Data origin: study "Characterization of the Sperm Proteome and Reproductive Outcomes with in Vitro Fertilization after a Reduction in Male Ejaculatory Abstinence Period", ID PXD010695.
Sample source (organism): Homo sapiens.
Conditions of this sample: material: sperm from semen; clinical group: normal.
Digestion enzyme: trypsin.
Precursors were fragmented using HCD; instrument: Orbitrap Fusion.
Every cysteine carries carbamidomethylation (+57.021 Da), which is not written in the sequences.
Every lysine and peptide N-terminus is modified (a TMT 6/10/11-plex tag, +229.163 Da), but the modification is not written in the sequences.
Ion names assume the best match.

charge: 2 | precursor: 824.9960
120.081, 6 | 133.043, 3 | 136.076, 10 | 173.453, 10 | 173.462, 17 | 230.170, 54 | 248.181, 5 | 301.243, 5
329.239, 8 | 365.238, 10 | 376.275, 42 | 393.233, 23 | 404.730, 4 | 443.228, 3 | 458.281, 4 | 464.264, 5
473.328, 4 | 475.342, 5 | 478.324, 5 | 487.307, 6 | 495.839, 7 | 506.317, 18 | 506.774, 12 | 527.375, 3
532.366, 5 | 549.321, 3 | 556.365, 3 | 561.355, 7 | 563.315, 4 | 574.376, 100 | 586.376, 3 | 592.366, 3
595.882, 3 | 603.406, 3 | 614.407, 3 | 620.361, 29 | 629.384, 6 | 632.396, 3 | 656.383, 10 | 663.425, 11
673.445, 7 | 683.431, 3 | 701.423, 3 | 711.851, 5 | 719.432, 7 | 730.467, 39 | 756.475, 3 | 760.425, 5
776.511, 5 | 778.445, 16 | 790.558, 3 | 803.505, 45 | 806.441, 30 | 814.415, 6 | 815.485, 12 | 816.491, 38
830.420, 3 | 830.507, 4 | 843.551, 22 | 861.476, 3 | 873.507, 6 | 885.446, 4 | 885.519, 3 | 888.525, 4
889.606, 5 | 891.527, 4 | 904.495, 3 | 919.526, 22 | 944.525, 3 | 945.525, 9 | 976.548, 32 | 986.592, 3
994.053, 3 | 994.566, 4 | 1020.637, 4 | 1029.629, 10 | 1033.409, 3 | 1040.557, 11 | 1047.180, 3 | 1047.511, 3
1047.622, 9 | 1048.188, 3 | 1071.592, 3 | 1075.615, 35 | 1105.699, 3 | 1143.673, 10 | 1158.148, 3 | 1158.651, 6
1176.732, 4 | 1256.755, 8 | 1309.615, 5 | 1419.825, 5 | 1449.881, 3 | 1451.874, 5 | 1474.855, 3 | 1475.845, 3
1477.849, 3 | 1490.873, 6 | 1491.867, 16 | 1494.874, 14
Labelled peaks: y1 376.275 | y3 574.376 | y4 673.445 | y5 730.467 | y6 843.551 | y7 1029.629 | y8 1143.673 | y9 1256.755 | b1 393.233 | b2 506.317 | b3 620.361 | b4 806.441 | b5 919.526 | b6 976.548 | b7 1075.615 | y3-H2O 556.365 | a1 365.238 | a2 478.324 | a3 592.366 | a4 778.445 | a5 891.527 | a7 1047.622 | immonium Y 136.076 | tag ion 230.170
Peptide: YLNWIGVPTK
Certainty: secure, 99%
Formula: C74[13C]8H127N15[15N]2O18 | Calculated mass: 1647.9754 Da | Intensity explained: 54% | Cleavages seen: 8 of 9
Apparently also in the isolation window: GTVPDDAVEALADSLGKK/3 at m/z 825.14, with b3 487.307 | y3 790.558 | b6 814.415 | b7 885.446 | y6 1105.699 | y7 1176.732